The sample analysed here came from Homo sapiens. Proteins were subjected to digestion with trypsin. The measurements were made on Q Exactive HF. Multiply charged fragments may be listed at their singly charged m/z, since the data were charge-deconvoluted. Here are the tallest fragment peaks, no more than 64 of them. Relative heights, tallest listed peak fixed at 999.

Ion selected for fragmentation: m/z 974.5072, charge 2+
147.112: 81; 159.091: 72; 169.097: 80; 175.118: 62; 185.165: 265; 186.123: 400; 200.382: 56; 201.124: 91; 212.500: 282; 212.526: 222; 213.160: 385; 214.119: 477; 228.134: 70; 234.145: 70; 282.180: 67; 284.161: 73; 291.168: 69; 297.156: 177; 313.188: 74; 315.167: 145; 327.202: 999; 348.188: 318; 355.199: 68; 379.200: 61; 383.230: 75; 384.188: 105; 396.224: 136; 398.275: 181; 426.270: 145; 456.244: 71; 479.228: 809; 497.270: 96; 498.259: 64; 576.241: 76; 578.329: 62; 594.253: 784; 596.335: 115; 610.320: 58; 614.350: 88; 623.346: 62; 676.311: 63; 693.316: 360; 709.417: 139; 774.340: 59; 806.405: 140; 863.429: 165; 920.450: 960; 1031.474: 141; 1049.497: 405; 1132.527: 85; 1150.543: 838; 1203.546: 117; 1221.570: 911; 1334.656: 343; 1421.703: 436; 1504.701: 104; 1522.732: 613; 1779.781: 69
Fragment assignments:
y1 +K: 147.112
y2 +S: 234.145
y3 +G: 291.168
y4 +G: 348.188
y5 +M: 479.228
y6 +D: 594.253
y7 +V: 693.316
y8 +L: 806.405
y9 +G: 863.429
y10 +G: 920.450
y11 +E: 1049.497
y12 +T: 1150.543
y13 +A: 1221.570
y14 +L: 1334.656
y15 +S: 1421.703
y16 +T: 1522.732
b2 +IV: 213.160
b3 +N: 327.202
b4 +V: 426.270
b6 +TS: 614.350
y6-H2O: 576.241
y11-H2O: 1031.474
y12-H2O: 1132.527
y13-H2O: 1203.546
y16-H2O: 1504.701
b6-H2O: 596.335
b7-H2O: 709.417
a2: 185.165
a4: 398.275
int. VN-CO: 186.123
int. VT: 201.124
int. VN: 214.119
int. GGL: 228.134
int. NVT-H2O: 297.156
int. VNV: 313.188
int. NVT: 315.167
ID: IVNVTSLATEGGLVDMGGSK, 99%
Formula: C82H142N22O30S; Mass error: +0.8 ppm; Matched intensity: 86%; Backbone bonds with an ion: 18 of 19; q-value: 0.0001; Neutral mass: 1947.000 Da